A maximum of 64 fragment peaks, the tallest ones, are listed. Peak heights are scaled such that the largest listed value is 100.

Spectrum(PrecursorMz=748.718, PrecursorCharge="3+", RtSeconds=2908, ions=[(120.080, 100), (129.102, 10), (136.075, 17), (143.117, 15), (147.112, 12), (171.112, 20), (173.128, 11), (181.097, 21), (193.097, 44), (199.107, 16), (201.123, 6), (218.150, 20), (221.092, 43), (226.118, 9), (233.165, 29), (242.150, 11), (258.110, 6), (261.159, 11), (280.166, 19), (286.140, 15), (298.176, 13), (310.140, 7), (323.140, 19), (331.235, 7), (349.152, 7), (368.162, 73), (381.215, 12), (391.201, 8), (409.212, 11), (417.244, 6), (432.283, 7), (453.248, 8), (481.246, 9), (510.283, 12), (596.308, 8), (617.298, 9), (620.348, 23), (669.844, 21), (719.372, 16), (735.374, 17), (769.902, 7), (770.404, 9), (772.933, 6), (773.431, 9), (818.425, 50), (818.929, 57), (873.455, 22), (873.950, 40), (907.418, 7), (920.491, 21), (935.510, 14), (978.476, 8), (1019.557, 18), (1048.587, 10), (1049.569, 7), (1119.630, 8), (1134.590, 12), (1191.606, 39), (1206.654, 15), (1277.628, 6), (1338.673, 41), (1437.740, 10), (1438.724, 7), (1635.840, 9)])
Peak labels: 147.11: y1, 218.15: y2, 331.24: y3, 432.28: y4, 620.35: y6, 735.37: y7, 920.49: y8, 1019.56: y9, 510.28: y9^2+, 1134.59: y10, 1191.61: y11, 596.31: y11^2+, 1338.67: y12, 669.84: y12^2+, 1437.74: y13, 719.37: y13^2+, 769.90: y14^2+, 1635.84: y15, 818.43: y15^2+, 221.09: b2, 368.16: b3, 481.25: b4, 129.10: y1-H2O, 201.12: y2-NH3, 873.46: y16-H2O^2+, 873.95: y16-NH3^2+, 193.10: a2, 453.25: a4, 171.11: int(PT-CO), 181.10: int(PT-H2O), 199.11: int(PT), 226.12: int(QP), 233.17: int(FI-CO), 242.15: int(IQ), 261.16: int(FI), 280.17: int(PTV-H2O), 298.18: int(PTV), 617.30: int(PTVFGD), 120.08: imm. F, 136.08: imm. Y, 770.40: y14^2+ isotope, 818.93: y15^2+ isotope
Candidate peptides:
* GYFIQPTVFGDVK(+57.02)DGMTIAK 90%
PTMs: carbamidomethylation on K13
Elemental formula: C103H158N24O30S
Matched intensity: 82%
Species: Mus musculus
Neutral mass: 2243.132 Da
Residues whose order the peaks leave open: G1-Y2, G15-M16

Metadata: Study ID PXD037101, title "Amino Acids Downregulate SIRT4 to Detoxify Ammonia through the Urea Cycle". Taxonomy: Mus musculus. Recorded for this sample: material: liver; extract: carbamyl-lysine peptide immunoenrichment. Digestion protease: trypsin. Fragment spectra were generated by HCD and measured on Orbitrap Fusion Lumos.